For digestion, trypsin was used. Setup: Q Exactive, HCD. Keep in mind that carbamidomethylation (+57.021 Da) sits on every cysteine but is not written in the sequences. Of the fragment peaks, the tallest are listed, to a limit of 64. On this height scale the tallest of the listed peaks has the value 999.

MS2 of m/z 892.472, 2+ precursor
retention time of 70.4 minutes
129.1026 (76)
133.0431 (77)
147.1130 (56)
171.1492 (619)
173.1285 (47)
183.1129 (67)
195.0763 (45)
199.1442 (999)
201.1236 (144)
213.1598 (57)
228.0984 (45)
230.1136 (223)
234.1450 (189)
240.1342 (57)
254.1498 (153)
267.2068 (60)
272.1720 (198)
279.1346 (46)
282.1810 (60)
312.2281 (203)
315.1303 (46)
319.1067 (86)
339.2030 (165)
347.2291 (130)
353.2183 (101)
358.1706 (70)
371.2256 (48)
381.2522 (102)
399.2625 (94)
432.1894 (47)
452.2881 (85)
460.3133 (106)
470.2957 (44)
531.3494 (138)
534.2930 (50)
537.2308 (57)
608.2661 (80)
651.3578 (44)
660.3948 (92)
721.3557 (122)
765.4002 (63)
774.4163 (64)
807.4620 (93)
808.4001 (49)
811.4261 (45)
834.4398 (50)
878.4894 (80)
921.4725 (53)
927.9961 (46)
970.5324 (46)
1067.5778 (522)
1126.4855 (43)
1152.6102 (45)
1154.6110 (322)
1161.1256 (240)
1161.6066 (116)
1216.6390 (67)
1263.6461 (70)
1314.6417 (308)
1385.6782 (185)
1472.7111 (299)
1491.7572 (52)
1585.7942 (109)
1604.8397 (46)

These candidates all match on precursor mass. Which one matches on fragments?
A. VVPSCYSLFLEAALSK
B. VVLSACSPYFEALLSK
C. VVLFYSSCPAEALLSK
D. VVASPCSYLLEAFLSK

(B)

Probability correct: 0.99
Annotated peaks:
129.10 → y1-H2O+
133.04 → immonium C(cam)
147.11 → y1+
171.15 → a2+
173.13 → int LS-CO
183.11 → int LS-H2O
199.14 → b2+
201.12 → int LS
213.16 → int VL
234.15 → y2+
312.23 → b3+
319.11 → int SAC
347.23 → y3+
381.25 → b4-H2O+
399.26 → b4+
432.19 → int LSAC
452.29 → b5-H2O+
460.31 → y4+
470.30 → b5+
531.35 → y5+
534.29 → y9++
537.23 → int PYFE
660.39 → y6+
721.36 → int PYFEAL
807.46 → y7+
970.53 → y8+
1067.58 → y9+
1154.61 → y10+
1314.64 → y11+
1385.68 → y12+
1472.71 → y13+
1585.79 → y14+